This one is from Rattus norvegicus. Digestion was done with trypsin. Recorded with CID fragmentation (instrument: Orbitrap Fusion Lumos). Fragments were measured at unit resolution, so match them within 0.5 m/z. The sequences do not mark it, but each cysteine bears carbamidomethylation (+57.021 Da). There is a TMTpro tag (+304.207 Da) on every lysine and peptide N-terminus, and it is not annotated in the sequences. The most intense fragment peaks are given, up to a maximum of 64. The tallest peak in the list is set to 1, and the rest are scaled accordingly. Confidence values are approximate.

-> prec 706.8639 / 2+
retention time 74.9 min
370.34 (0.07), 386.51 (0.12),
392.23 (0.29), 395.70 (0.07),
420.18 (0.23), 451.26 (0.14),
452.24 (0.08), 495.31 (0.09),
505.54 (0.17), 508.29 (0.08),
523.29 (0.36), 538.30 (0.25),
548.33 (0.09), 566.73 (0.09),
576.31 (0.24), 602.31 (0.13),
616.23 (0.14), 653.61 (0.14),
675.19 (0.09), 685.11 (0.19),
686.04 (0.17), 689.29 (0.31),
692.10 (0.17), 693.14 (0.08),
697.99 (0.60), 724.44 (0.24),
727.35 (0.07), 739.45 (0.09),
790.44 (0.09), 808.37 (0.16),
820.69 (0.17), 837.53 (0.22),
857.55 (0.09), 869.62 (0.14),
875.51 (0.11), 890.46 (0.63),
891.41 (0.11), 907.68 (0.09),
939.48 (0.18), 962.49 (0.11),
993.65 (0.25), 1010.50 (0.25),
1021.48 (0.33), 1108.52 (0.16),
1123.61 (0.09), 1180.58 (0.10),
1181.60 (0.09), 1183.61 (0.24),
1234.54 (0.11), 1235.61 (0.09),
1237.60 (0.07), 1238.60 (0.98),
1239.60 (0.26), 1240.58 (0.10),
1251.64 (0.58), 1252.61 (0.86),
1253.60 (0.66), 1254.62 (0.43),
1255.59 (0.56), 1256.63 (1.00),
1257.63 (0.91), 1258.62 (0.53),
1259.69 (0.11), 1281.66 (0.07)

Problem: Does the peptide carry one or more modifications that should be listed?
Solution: None.

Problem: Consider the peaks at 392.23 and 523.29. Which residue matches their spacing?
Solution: gap=131.06; residue=methionine (M); residue mass=131.04

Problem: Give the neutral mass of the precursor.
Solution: The m/z less the proton mass (1.00728), all multiplied by 2, is 1411.713 Da.

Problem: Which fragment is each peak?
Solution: b1 392.23, a2 495.31, b2 523.29, b3-H2O 602.31, precursor-H2O++ 697.99, b5-H2O 790.44, b5 808.37, y8 890.46, y8 isotope 891.41, b6 939.48, b7 1010.50, y9 1021.48, b8 1123.61, b9 1238.60, b9 isotope 1239.60

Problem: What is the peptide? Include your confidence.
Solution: SMPTSMALDR
Match probability: 99%

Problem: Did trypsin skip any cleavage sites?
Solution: No site was missed.

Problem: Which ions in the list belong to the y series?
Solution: y8 and y9.